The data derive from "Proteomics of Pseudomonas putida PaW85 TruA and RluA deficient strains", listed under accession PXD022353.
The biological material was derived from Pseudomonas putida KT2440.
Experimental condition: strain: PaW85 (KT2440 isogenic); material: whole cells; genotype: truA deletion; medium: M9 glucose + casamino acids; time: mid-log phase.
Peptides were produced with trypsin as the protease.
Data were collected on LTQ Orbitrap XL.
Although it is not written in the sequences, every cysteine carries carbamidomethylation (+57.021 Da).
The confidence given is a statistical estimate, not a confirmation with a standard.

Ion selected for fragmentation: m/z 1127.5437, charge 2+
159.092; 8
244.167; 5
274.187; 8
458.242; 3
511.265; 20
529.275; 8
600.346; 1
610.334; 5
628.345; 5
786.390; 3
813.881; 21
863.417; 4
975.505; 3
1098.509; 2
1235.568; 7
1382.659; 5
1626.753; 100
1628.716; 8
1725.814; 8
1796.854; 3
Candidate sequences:
- GIWTAVPFFHLFGSEESSSR, 90%
Elemental formula: C105H148N26O30
Monoisotopic mass: 2253.0855 Da
Mass error: -5.6 ppm
Backbone bonds with an ion: 6 of 19
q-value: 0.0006
Taxon: Pseudomonas putida
Residues the ladder does not order: G1-T4, P7-F8, L11-R20
Peak labels: Imm-W 159.092, b4+ 458.242, b5-H2O+ 511.265, b5+ 529.275, a6+ 600.346, b6-H2O+ 610.334, b6+ 628.345, y14++ 813.881, y15++ 863.417, y10+ 1098.509, y11+ 1235.568, y12+ 1382.659, y14+ 1626.753, y15+ 1725.814, y16+ 1796.854